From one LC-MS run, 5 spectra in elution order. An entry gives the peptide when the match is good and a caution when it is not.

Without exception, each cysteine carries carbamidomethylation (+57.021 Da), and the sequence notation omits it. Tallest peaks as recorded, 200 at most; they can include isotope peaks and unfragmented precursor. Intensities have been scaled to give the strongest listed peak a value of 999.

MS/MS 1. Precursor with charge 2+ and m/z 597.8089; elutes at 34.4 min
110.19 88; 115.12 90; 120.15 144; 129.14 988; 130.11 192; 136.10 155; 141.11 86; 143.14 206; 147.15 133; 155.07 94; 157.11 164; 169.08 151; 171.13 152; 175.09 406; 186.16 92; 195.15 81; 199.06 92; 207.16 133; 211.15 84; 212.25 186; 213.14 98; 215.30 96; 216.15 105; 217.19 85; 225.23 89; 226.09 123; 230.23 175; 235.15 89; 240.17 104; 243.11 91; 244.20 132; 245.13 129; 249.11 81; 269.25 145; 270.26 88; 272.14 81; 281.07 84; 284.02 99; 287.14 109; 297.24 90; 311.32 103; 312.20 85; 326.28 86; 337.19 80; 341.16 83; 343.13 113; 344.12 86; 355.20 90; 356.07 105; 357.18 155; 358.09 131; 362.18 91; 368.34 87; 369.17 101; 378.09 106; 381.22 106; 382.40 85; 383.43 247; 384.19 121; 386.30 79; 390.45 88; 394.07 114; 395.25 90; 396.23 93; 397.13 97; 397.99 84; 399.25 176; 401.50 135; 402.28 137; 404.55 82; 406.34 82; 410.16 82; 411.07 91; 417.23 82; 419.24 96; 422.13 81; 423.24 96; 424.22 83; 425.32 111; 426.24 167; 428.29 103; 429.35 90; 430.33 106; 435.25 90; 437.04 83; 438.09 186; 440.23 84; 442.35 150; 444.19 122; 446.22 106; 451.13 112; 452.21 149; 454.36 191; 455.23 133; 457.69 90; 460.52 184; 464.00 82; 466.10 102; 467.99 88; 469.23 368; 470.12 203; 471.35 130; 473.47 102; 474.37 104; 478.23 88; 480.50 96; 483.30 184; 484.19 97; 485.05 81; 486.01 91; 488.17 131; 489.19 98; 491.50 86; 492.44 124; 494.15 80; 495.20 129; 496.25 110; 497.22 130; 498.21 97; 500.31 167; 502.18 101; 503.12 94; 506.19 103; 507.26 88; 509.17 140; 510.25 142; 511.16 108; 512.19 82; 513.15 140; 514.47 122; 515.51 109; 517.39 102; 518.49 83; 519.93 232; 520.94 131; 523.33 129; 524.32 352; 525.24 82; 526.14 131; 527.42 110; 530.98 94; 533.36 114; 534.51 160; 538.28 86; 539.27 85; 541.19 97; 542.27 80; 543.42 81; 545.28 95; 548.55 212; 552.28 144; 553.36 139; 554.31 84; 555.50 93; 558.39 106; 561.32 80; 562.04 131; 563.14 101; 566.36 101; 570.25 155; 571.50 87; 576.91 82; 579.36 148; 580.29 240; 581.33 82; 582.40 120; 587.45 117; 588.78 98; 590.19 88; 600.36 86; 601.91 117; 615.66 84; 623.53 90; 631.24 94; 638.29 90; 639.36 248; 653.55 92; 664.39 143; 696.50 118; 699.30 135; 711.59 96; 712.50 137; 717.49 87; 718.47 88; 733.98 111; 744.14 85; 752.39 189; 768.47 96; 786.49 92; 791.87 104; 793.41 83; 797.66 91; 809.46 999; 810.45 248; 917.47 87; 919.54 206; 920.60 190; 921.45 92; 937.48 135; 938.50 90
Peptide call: VGTKGLDFSDR, near certain, 99%
Protein's organism: Mus musculus
Peak annotations:
809.46: y7
129.14: a2
175.09: y1
469.23: y8(2+)
524.32: y4
810.45: y7+i
639.36: y5
752.39: y6
230.23: a3
120.15: immonium F
937.48: y8
425.32: b5-H2O
240.17: b3-H2O
938.50: y8+i
368.34: b4-H2O
525.24: y4+i
386.30: b4

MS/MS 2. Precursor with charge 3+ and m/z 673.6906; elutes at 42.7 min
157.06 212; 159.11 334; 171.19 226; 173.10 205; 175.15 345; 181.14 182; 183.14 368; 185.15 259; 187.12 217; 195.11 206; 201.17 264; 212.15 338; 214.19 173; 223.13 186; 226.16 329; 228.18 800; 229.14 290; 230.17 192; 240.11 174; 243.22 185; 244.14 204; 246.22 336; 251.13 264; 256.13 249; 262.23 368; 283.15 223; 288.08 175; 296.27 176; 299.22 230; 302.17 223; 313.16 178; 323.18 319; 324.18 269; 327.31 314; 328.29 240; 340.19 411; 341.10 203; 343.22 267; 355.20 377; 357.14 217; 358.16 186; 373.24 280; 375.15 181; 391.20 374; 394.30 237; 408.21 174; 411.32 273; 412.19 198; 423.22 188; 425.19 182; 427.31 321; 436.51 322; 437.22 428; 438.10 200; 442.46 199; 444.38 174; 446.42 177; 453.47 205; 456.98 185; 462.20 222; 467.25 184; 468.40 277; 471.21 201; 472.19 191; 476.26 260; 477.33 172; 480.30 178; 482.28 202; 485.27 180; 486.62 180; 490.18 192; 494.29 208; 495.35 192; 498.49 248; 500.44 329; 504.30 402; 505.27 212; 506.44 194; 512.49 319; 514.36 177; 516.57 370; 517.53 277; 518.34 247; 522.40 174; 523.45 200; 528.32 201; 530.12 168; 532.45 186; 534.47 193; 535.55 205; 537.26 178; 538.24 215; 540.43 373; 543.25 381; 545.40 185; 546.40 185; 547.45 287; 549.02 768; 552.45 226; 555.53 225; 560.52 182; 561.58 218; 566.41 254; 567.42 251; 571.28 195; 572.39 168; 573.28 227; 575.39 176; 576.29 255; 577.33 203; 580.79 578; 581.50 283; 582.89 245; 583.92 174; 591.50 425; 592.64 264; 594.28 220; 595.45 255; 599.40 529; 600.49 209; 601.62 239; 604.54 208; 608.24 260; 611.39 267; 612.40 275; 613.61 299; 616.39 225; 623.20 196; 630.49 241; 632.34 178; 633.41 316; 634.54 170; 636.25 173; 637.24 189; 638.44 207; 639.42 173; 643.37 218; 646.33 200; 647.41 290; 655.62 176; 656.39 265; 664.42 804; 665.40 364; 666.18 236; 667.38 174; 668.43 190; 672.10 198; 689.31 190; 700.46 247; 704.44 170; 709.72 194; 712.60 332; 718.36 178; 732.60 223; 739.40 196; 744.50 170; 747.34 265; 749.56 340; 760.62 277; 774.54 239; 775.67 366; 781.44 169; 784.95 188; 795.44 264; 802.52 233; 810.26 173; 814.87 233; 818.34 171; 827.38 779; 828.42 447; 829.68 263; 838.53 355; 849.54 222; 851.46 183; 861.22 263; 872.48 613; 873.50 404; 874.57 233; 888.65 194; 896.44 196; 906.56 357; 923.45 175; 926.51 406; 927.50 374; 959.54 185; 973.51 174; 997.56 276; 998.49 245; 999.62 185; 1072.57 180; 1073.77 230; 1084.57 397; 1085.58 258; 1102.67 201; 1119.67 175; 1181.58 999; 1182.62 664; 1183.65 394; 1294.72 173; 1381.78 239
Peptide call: VKAPNKSLPSAVYCIEDK, near certain, 99%
Protein's organism: Mus musculus
Peak annotations:
1181.58: y10
664.42: y5
228.18: b2
827.38: y6
1182.62: y10+i
828.42: y6+i
591.50: y10(2+)
926.51: y7
504.30: y4
1084.57: y9
543.25: y9(2+)
391.20: y3
262.23: y2
665.40: y5+i
838.53: b8
547.45: b11(2+)
373.24: y3-H2O
468.40: b9(2+)
997.56: y8
1085.58: y9+i
1381.78: y12
299.22: b3
638.44: b6
646.33: y5-H2O
896.44: y16(2+)
1294.72: y11

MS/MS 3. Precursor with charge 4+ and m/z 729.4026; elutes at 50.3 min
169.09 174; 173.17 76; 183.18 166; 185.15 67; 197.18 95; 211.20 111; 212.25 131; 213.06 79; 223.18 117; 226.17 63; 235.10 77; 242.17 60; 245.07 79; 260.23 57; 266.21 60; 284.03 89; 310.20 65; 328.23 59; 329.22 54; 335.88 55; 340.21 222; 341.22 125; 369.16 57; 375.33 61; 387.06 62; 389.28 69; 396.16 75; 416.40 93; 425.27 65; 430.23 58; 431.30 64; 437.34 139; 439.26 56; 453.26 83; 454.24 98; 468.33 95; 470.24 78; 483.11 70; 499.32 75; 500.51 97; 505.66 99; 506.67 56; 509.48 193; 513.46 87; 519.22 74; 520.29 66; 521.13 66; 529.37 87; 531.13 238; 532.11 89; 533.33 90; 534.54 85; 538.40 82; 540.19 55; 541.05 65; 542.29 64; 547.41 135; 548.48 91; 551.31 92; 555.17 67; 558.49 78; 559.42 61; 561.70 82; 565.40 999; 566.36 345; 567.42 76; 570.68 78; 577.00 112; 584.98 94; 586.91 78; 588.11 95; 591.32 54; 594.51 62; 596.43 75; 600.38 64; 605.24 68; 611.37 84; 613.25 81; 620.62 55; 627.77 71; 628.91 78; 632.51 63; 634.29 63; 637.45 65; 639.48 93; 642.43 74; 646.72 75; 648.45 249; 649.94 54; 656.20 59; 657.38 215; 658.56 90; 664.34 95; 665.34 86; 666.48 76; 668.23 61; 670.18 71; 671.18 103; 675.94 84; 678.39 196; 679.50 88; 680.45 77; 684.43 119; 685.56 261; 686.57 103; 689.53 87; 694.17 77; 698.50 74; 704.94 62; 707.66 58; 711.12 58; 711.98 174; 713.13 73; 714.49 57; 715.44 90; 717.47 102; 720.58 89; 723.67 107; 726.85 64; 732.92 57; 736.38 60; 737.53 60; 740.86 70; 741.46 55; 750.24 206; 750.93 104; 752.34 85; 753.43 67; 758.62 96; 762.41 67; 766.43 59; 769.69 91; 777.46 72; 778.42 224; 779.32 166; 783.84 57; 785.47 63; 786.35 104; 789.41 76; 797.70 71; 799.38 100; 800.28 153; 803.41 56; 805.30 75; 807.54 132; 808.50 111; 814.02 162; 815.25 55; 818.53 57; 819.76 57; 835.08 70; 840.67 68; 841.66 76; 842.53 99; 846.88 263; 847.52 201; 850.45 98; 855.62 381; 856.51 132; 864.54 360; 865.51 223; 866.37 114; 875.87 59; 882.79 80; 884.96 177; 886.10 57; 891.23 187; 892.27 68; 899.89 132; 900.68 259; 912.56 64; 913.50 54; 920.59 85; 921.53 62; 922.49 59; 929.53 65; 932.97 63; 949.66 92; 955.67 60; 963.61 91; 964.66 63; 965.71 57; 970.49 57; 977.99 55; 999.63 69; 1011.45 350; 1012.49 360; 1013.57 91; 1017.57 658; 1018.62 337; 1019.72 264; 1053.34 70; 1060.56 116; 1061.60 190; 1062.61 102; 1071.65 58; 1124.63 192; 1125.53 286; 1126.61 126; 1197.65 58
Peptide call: KLSQTVGPKETSLEGATAVPLEIPPSHK, near certain, 99%
Protein's organism: Mus musculus
Peak annotations:
565.40: y5
1017.57: y9
855.62: b17-H2O(2+)
864.54: b17(2+)
566.36: y5+i
1018.62: y9+i
685.56: b13(2+)
657.38: b6
750.24: b14(2+)
678.39: y6
814.02: b16(2+)
899.89: b18(2+)
807.54: y7
468.33: y4
949.66: b19(2+)
658.56: b6+i
284.03: y2
679.50: y6+i
920.59: y8
242.17: b2
714.49: b7

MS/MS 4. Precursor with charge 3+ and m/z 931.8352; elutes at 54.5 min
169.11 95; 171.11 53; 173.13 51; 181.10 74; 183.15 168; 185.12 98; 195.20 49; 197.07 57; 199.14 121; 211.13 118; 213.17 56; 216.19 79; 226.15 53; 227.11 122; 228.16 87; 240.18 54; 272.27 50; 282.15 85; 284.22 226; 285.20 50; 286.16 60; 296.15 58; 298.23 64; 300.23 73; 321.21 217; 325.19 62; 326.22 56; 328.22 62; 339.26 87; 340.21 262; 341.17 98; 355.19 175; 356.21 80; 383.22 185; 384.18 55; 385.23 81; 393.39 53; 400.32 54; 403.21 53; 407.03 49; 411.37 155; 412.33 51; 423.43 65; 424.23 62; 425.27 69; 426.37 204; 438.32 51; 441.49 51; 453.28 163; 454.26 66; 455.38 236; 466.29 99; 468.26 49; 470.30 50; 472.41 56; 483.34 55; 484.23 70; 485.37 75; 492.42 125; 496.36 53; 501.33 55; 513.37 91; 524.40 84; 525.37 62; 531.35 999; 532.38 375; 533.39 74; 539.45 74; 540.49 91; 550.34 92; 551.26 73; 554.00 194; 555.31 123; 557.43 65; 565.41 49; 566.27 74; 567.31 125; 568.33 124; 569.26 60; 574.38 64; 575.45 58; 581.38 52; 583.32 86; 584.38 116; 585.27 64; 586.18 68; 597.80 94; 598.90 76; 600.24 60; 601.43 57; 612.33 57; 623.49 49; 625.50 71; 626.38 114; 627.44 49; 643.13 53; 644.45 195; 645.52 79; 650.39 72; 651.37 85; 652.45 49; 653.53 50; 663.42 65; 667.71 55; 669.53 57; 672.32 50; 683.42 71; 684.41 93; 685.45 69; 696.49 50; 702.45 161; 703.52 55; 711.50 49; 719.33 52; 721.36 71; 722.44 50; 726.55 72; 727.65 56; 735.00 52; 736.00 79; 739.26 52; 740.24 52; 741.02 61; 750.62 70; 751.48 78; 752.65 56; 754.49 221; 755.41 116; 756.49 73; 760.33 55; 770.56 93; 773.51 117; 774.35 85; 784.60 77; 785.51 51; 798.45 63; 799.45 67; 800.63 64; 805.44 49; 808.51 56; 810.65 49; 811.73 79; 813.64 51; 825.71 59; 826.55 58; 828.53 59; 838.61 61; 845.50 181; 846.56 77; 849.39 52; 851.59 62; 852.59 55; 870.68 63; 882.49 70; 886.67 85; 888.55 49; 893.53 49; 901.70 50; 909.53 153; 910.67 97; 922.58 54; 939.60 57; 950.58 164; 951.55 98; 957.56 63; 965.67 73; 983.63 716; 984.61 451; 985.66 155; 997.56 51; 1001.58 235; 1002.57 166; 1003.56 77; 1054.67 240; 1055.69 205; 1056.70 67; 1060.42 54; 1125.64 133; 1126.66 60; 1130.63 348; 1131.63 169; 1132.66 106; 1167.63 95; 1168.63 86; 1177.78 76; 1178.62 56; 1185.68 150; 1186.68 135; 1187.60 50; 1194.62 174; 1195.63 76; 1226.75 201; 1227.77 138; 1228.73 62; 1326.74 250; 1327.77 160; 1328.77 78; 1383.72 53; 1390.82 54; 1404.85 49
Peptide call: KAGSKETPTTPSPEGVTAAPLEIPISSK, very likely, 90%
Protein's organism: Mus musculus
Peak annotations:
531.35: y5
983.63: y9
984.61: y9+i
532.38: y5+i
1054.67: y10
1001.58: b10
321.21: y3
1226.75: y12
644.45: y6
183.15: b2-NH3
1002.57: b10+i
702.45: b7
1185.68: b12
1227.77: y12+i
1186.68: b12+i
1125.64: y11
492.42: y9(2+) or b10-H2O(2+)
773.51: y7
584.38: b6-NH3
1167.63: b12-H2O
684.41: b7-H2O
513.37: y5-H2O
583.32: b6-H2O
886.67: y8
645.52: y6+i
216.19: y2-H2O
799.45: b8
1126.66: y11+i
472.41: b5
703.52: b7+i

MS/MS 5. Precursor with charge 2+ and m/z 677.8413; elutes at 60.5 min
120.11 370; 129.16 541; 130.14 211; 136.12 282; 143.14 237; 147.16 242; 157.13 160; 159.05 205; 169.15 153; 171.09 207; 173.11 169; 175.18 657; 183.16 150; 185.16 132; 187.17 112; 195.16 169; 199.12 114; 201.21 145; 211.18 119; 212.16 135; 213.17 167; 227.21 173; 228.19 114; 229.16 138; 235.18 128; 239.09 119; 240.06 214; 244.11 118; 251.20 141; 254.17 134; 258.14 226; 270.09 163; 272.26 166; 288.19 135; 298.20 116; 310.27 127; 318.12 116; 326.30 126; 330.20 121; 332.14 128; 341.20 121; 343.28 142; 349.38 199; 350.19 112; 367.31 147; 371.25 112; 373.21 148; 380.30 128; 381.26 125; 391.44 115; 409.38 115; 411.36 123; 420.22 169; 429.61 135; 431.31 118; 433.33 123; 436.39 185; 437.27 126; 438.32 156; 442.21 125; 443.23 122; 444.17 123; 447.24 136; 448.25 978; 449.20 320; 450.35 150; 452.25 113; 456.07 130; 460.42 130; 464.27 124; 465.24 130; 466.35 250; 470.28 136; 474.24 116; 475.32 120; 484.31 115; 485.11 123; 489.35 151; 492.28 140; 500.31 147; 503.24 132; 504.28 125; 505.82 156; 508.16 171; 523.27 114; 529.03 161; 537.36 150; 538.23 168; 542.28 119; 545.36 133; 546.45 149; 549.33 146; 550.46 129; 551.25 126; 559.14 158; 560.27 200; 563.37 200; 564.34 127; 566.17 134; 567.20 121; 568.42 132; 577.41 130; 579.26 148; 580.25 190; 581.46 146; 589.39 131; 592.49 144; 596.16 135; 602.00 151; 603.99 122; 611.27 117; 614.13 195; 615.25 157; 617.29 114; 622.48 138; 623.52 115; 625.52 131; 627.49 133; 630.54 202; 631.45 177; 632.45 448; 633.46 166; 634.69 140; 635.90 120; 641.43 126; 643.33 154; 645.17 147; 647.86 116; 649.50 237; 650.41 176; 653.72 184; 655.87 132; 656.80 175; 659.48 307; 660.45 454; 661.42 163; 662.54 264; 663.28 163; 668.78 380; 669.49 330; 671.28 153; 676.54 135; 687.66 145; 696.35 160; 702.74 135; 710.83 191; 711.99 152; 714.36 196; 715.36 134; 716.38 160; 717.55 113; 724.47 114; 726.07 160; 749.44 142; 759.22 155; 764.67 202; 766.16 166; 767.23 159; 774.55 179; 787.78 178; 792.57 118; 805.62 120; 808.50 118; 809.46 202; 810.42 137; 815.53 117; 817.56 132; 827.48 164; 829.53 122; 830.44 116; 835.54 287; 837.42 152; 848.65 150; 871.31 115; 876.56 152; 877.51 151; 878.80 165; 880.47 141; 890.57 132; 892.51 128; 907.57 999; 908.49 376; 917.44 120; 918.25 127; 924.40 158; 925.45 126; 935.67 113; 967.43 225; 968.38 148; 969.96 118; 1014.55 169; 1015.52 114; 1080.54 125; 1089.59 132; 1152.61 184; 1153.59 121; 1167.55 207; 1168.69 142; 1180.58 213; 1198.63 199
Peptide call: unidentified

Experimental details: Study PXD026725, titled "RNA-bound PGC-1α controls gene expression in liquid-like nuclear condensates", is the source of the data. The sample was prepared from Mus musculus. The study asks how the C-terminal domain of the transcriptional coactivator PGC-1α binds RNA and assembles protein complexes in muscle cells. Recombinant His-tagged PGC-1α CTD was used to pull down interacting proteins from C2C12 myotube nuclear extracts, with or without RNase treatment, against no-bait controls; TMT proteomics was also performed. The digest was prepared with trypsin. Fragment m/z values are accurate only to about 0.5.